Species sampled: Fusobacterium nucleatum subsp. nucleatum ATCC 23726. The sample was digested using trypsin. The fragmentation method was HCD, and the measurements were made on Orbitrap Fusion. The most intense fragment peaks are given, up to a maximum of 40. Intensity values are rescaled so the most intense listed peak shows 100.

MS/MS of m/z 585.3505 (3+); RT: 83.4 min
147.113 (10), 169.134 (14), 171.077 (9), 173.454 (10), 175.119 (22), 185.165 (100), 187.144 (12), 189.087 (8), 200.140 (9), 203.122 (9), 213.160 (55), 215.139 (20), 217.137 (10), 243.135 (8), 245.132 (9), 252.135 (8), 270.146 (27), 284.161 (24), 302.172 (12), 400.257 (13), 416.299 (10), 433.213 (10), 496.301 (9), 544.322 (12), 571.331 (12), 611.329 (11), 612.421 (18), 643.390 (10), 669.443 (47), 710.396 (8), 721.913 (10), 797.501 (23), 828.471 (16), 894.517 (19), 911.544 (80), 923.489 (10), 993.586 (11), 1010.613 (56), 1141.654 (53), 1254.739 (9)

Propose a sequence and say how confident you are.
1. LVVSTIMVNQGPVLKR (99%)

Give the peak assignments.
171.077 = int. ST-H2O | 175.119 = y1 | 185.165 = a2 | 187.144 = int. TI-CO | 189.087 = int. ST | 200.140 = y3-NH3^2+ | 213.160 = b2 | 215.139 = int. TI | 217.137 = int. IM-CO | 245.132 = int. IM | 284.161 = int. STI-H2O | 302.172 = int. STI | 416.299 = y3 | 433.213 = int. STIM | 571.331 = y10^2+ | 612.421 = y5 | 669.443 = y6 | 721.913 = y13^2+ | 797.501 = y7 | 894.517 = y8-NH3 | 911.544 = y8 | 993.586 = y9-NH3 | 1010.613 = y9 | 1141.654 = y10 | 1254.739 = y11

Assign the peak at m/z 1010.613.
Ion: y9. m/z: 1010.613. Corresponds to the last 9 residues (VNQGPVLKR), charge 1+.